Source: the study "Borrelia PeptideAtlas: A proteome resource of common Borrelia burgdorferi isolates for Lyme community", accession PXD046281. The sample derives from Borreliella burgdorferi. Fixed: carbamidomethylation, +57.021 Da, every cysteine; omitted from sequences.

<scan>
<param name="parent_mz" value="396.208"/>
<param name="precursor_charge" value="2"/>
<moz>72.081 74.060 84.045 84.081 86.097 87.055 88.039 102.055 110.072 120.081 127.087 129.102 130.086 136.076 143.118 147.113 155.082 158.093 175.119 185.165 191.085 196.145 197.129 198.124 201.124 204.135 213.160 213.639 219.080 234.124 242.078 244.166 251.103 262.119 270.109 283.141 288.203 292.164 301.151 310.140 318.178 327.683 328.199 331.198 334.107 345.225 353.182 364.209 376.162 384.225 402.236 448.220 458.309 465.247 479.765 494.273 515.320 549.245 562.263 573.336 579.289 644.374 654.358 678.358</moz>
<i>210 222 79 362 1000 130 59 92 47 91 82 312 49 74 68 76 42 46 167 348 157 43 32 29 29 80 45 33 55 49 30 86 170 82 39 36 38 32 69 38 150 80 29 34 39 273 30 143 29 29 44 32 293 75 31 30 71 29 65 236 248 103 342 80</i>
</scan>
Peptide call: M(+15.99)ADIGIR (prob. 99%)
PTMs: oxidation on M1; Elemental formula: C32H58N10O11S; Share of listed intensity explained: 38%; Bonds covered: 6 of 6
Assignments: y1 175.119, y2 288.203, y3 345.225, y4 458.309, y5 573.336, y6 644.374, b2 219.080, b3 334.107, y1-NH3 158.093, y3-NH3 328.199, b2-CH4SO 155.082, b3-CH4SO 270.109, a2 191.085, p-CH4SO^2+ 364.209, imm(L/I) 86.097, imm(D) 88.039